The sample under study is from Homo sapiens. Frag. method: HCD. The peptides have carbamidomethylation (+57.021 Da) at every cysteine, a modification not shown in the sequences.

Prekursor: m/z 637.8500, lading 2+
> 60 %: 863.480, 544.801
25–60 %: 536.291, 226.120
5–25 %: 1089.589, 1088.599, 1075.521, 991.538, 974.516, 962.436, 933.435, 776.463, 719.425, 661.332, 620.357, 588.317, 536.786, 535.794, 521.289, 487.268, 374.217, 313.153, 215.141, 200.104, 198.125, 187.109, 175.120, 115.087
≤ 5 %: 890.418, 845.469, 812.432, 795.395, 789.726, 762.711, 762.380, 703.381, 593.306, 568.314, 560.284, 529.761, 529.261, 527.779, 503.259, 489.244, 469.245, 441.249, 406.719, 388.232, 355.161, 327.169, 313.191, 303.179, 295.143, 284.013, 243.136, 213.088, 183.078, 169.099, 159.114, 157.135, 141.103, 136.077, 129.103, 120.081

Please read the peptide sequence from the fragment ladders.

Precursor at m/z 637.8500 and 2+, hence neutral mass 1273.685 Da.

Here is the y series, read from the C-terminus and starting from water plus a proton (19.018):
y1 175.120: +156.102 = R
y2 303.179: +128.059 = Q
y3 374.217: +71.038 = A
y4 521.289: +147.072 = F
y5 620.357: +99.068 = V
y6 719.425: +99.068 = V
y8 863.480: +144.055 = a gap that may be G + S (this step gives no order)
y9 991.538: +128.058 = Q
y10 1088.599: +97.061 = P
Beyond the last y ion, up to the whole peptide (MH+): 186.09 = a gap that may be W, or S + V (this step gives no order)

Partial sequence: [gap 186.09]PQ[gap 144.055]VVFAQR.

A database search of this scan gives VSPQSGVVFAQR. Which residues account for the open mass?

VS weighs 186.100, for the gap of 186.09.
SG weighs 144.053, for the gap of 144.055.
The peptide's calculated mass is 1273.678 Da.

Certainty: confident, 99%
Fragment matches:
  120.081 imm(F)
  159.114 a2
  169.099 b2-H2O
  175.120 y1
  187.109 b2
  198.125 int(PQ-CO)
  200.104 int(AQ)
  226.120 int(PQ)
  295.143 int(SPQ-H2O)
  303.179 y2
  313.153 int(SPQ)
  374.217 y3
  469.245 int(PQSGV)
  487.268 y9-H2O(2+)
  521.289 y4
  535.794 y10-H2O(2+)
  536.291 y10-NH3(2+)
  544.801 y10(2+)
  568.314 int(PQSGVV)
  588.317 y11(2+)
  620.357 y5
  719.425 y6
  845.469 y8-H2O
  863.480 y8
  974.516 y9-NH3
  991.538 y9
  1088.599 y10